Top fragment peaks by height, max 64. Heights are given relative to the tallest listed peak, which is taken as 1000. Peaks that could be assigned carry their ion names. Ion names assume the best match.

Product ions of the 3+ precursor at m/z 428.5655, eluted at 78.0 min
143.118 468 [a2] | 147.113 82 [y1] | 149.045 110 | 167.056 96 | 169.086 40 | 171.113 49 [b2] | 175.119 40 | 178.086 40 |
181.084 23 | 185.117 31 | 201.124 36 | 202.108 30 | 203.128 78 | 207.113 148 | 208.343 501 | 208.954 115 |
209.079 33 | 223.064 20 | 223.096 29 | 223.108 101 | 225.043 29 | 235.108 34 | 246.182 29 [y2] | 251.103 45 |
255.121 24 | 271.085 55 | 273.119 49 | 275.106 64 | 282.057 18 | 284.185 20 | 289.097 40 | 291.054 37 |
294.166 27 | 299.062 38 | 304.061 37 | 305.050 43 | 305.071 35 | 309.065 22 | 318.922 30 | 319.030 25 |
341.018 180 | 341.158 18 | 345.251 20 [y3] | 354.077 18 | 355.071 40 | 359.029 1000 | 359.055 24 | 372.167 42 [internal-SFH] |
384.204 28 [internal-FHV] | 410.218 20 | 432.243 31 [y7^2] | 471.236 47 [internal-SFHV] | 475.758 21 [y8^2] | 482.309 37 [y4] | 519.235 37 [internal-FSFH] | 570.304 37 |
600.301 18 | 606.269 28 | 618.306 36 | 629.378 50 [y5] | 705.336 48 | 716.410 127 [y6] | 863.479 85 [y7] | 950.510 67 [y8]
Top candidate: GIYSFSFHVVK
Estimated probability: 99%
Could also be: none
Modified residues: none; Error: +2.8 ppm; Bonds covered: 9 of 10; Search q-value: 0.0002; Species: Mus musculus

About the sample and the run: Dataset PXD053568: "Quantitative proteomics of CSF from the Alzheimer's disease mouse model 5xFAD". The origin of the sample is Mus musculus. Sample details: material: cerebrospinal fluid. Proteins were digested with trypsin. Instrument: Q Exactive HF, HCD.